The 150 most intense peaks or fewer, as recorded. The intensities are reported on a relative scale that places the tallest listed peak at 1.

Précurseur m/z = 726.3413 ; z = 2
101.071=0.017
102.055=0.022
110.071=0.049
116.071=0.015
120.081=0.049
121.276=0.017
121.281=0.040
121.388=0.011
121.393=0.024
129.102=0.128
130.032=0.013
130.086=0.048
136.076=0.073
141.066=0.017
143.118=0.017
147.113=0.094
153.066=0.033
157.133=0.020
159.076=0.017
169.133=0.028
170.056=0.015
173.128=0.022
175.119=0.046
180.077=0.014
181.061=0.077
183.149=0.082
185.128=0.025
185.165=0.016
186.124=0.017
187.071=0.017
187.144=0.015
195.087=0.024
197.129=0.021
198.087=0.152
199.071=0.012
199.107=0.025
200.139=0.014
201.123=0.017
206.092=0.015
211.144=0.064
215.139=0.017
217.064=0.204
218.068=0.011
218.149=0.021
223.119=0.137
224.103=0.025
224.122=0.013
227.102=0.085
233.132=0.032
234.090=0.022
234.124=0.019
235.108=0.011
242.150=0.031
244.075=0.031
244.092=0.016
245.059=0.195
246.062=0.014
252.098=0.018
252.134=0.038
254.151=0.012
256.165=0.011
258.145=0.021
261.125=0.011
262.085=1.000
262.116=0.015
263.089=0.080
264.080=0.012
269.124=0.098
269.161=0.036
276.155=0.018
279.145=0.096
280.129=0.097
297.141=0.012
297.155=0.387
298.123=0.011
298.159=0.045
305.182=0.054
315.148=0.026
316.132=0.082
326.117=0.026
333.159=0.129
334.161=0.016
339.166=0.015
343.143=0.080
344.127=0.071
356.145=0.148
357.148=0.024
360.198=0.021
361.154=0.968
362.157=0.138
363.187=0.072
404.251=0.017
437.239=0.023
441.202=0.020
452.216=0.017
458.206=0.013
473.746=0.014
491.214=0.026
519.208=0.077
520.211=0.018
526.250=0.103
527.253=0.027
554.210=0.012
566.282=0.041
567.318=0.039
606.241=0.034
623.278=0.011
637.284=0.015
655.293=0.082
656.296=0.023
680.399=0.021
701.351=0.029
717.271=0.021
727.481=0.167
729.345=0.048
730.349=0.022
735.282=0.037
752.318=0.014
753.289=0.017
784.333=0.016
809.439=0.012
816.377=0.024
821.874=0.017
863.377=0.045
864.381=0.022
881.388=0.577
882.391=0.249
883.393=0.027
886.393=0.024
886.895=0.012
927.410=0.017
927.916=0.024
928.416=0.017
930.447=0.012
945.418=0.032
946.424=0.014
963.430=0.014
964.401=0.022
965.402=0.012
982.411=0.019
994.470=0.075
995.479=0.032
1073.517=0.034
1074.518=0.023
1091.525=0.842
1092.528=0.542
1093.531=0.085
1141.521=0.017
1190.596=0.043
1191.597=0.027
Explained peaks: 147.113 y1 +K, 276.155 y2 +E, 363.187 y3 +S, 526.250 y4 +Y, 655.293 y5 +E, 784.333 y6 +E, 881.388 y7 +P, 441.202 y7 2+, 994.470 y8 +L, 1091.525 y9 +P, 1190.596 y10 +V, 262.085 b2 +M(ox)N, 361.154 b3 +V, 458.206 b4 +P, 129.102 y1-H2O, 130.086 y1-NH3, 258.145 y2-H2O, 637.284 y5-H2O, 863.377 y7-H2O, 1073.517 y9-H2O, 198.087 b2-CH4SO, 244.075 b2-H2O, 245.059 b2-NH3, 297.155 b3-CH4SO, 343.143 b3-H2O, 344.127 b3-NH3, 234.090 a2, 333.159 a3, 169.133 int(VP-CO), 183.149 int(PL-CO), 197.129 int(VP), 199.107 int(PE-CO), 211.144 int(PL), 227.102 int(PE), 356.145 int(PEE), 437.239 int(PLPE), 519.208 int(PEEY), 566.282 int(PLPEE), 606.241 int(PEEYS), 729.345 int(PLPEEY), 735.282 int(PEEYSE), 102.055 imm E, 136.076 imm Y, 246.062 b2-NH3 13C, 263.089 b2 13C, 298.159 b3-CH4SO 13C, 334.161 a3 13C, 357.148 int(PEE) 13C, 362.157 b3 13C, 520.211 int(PEEY) 13C, 527.253 y4 13C, 656.296 y5 13C, 730.349 int(PLPEEY) 13C, 864.381 y7-H2O 13C, 882.391 y7 13C, 883.393 y7 13C2, 995.479 y8 13C, 1074.518 y9-H2O 13C, 1092.528 y9 13C, 1093.531 y9 13C2, 1191.597 y10 13C
Proposed sequence: M(ox)NVPLPEEYSEK - very strong, 99%
Mods: oxidation on M1
Calculated mass: 1450.6650 Da
Precursor mass error: +2.1 ppm
Bonds covered: 10 of 11
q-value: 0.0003
Protein match: Amine oxidase (Cthe_2149, A3DHC3)
Species: Acetivibrio thermocellus
Observed mass: 1450.668 Da
Order taken from the database: M1-N2
Further peaks fit a co-eluting peptide: ADLEGHEETVGDNEIYVSAK, 3+, precursor 726.01. Ions: 187.071 b2, 218.149 y2, 305.182 y3, 404.251 y4, 623.278 b6, 680.399 y6, 752.318 b7, 809.439 y7, 982.411 b9

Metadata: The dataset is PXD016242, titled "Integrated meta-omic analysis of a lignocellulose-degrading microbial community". Proteins were cut into peptides with trypsin. The instrument was Q Exactive, and the fragmentation method was HCD.